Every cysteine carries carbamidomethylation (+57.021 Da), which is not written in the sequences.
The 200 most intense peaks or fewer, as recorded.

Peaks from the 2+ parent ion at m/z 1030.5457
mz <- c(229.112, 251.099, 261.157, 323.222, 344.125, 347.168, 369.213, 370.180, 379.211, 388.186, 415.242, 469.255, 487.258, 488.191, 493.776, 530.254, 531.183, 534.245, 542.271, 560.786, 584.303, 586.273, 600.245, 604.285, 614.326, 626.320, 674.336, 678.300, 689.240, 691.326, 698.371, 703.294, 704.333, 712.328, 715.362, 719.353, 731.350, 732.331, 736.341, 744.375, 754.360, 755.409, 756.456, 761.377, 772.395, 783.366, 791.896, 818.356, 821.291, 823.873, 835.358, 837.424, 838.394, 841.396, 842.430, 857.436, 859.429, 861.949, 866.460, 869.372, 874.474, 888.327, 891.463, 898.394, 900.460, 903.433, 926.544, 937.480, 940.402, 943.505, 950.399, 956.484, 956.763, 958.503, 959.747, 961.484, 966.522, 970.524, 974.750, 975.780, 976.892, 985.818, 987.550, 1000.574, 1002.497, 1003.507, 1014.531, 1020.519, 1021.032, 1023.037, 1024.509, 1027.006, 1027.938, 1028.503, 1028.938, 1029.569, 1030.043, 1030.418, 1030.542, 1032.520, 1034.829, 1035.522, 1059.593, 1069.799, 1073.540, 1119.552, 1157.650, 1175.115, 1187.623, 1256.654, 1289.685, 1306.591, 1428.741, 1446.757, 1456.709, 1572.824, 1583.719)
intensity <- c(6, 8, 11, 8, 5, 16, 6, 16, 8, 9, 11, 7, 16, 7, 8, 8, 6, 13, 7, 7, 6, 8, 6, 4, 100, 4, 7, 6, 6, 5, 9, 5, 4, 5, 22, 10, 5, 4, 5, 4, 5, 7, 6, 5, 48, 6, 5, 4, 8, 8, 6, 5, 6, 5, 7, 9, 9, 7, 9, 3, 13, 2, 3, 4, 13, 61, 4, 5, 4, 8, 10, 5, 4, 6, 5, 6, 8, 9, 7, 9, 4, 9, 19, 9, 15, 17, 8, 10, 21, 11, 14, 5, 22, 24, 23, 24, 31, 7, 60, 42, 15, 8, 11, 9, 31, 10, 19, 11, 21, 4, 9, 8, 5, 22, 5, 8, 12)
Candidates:
1. LFVEGTNLLAVMGTPGIN(+0.98)GR (prob. 90%)
Molecular formula: C91H150N24O28S; Calculated monoisotopic mass: 2059.0772 Da; Precursor error: -0.2 ppm; Matched intensity: 39%; Cleavages seen: 10 of 19; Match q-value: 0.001
Ions assigned:
| m/z | ion |
|---|---|
| 261.157 | b2 |
| 347.168 | y3 |
| 369.213 | TPGI internal |
| 614.326 | y6 |
| 698.371 | y14-H2O 2+ |
| 715.362 | y7 |
| 761.377 | b7 |
| 772.395 | y8 |
| 842.430 | y17-NH3 2+ |
| 857.436 | b8-NH3 |
| 874.474 | b8 |
| 891.463 | y18-H2O 2+ |
| 900.460 | y18 2+ |
| 903.433 | y9 |
| 970.524 | b9-NH3 |
| 987.550 | b9 |
| 1002.497 | y10 |
| 1003.507 | y10 M+1 |
| 1030.542 | precursor 2+ |
| 1073.540 | y11 |
| 1157.650 | b11 |
| 1428.741 | b14-H2O |
| 1446.757 | b14 |

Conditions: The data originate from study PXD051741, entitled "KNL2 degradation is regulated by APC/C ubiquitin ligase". Biological source: Arabidopsis thaliana. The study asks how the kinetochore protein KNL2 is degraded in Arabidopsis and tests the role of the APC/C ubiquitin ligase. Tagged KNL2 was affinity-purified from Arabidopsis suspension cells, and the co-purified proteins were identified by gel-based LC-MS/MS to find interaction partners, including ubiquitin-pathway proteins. Sample conditions: extract: IgG bead affinity purification, in-gel tryptic digest. The protein sample was treated with trypsin for digestion. Spectrometer: maXis.